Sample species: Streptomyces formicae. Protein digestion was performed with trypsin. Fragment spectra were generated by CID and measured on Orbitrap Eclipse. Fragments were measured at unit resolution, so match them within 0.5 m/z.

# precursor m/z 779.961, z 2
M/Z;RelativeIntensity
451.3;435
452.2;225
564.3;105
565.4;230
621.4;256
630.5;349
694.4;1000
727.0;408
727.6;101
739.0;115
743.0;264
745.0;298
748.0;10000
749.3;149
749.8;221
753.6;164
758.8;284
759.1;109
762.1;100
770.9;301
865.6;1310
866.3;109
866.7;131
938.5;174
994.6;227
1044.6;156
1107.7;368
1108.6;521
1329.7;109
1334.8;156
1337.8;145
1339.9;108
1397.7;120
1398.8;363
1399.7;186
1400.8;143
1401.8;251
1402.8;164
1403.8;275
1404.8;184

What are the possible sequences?
1) [TMTpro]-M[Oxidation]LEPFGIK[TMTpro] (confidence 99%)

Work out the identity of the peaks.
451.3 → y1+
452.2 → b1+
565.4 → b2+
621.4 → y3+
694.4 → b3+
770.9 → precursor-H2O++
865.6 → y5+
938.5 → b5+
994.6 → y6+
1107.7 → y7+
1108.6 → b7+

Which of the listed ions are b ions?
b1, b2, b3, b5 and b7.

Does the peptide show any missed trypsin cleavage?
None.

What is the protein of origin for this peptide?
Acetolactate synthase small subunit (KY5_5672, A0A291QFX6), residues 139 to 146.